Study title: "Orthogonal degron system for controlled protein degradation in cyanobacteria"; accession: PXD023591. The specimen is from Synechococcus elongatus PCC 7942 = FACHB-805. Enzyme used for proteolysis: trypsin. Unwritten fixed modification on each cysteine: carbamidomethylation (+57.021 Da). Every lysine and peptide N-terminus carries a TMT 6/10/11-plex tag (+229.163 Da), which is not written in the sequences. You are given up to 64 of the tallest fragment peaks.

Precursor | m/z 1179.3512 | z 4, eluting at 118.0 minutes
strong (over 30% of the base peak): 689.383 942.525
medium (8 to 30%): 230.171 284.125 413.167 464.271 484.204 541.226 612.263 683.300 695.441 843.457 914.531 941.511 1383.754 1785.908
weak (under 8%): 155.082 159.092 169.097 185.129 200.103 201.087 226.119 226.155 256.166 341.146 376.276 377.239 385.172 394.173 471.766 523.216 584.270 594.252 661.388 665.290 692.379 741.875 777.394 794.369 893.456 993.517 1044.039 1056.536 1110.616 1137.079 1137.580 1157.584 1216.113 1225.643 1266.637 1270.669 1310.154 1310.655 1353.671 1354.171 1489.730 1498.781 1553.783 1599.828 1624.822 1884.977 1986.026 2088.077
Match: FSPQPGVPADEAGAAIAAESSTGTWTTVWTDLLTDMDRYK, probability 90%
Calculated mass: 4713.3314 Da
Precursor error: +9.4 ppm
Matched intensity: 86%
Backbone bonds with an ion: 27 of 39
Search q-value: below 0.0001
Residues whose order the peaks leave open: P3-Q4, P5-G6, P8-A9, E11-A14, I16-E19, G23-T24, M36-D37, R38-Y39
Explained peaks: 376.276 y1 | 695.441 y3 | 941.511 y5 | 1056.536 y6 | 1157.584 y7 | 1270.669 y8 | 1383.754 y9 | 692.379 y9^2 | 1498.781 y10 | 1599.828 y11 | 1785.908 y12 | 893.456 y12^2 | 1884.977 y13 | 1986.026 y14 | 993.517 y14^2 | 1044.039 y15^2 | 1137.079 y16^2 | 1216.113 y18^2 | 1266.637 y19^2 | 1310.154 y20^2 | 1353.671 y21^2 | 377.239 b1 | 464.271 b2 | 689.383 b4 | 843.457 b6 | 942.525 b7 | 1110.616 b9 | 1225.643 b10 | 1553.783 b14 | 1624.822 b15 | 661.388 a4 | 914.531 a7 | 155.082 PG internal | 169.097 PA internal | 185.129 AI internal | 200.103 AGA internal | 201.087 EA internal | 226.119 PQ internal | 256.166 AAI internal | 284.125 PAD internal | 413.167 PADE internal | 484.204 PADEA internal | 541.226 PADEAG internal | 159.092 imm(W) | 230.171 tag ion | 1137.580 y16^2 iso1 | 1310.655 y20^2 iso1 | 1354.171 y21^2 iso1